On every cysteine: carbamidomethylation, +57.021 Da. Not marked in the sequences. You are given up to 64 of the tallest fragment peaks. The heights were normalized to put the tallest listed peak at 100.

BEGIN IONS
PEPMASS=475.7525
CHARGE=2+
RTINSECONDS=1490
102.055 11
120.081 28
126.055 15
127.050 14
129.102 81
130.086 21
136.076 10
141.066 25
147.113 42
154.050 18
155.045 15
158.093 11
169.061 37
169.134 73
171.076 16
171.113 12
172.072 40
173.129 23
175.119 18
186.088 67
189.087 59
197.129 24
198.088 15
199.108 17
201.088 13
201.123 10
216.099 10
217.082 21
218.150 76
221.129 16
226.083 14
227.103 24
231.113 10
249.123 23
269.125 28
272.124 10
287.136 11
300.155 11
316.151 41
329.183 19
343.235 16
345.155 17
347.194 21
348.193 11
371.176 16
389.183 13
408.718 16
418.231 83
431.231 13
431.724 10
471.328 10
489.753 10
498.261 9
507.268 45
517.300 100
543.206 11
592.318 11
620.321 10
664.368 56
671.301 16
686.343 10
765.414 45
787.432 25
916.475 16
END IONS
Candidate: ANTFVAEAK, 99%
Modified residues: none
Molecular formula: C42H67N11O14
Calculated mass: 949.4869 Da
Mass error: +3.7 ppm
Backbone bonds with an ion: 7 of 8
Stretches of unproven order: A1-N2
Assigned peaks: immonium E 102.055; immonium F 120.081; y1-H2O 129.102; y1-NH3 130.086; y1 147.113; a2 158.093; b2-NH3 169.061; int. VA 171.113; b2 186.088; int. NT-H2O 198.088; int. AE 201.088; y2-NH3 201.123; int. NT 216.099; y2 218.150; int. TF-CO 221.129; int. TF-H2O 231.113; int. TF 249.123; b3-H2O 269.125; int. AEA 272.124; b3 287.136; int. VAE 300.155; y3-H2O 329.183; y3 347.194; int. TFV 348.193; y4 418.231; y8-H2O 2+ 431.231; y8-NH3 2+ 431.724; y5 517.300; y6 664.368; y7 765.414

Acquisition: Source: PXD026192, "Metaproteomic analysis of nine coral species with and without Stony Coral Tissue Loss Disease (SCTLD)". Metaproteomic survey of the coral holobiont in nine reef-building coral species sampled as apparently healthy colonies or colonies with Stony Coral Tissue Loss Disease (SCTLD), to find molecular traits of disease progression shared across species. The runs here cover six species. Recorded for this sample: organism: Colpophyllia natans; material: coral nubbin (tissue with skeleton). The digesting enzyme was trypsin. Acquisition was done on Orbitrap Fusion Lumos.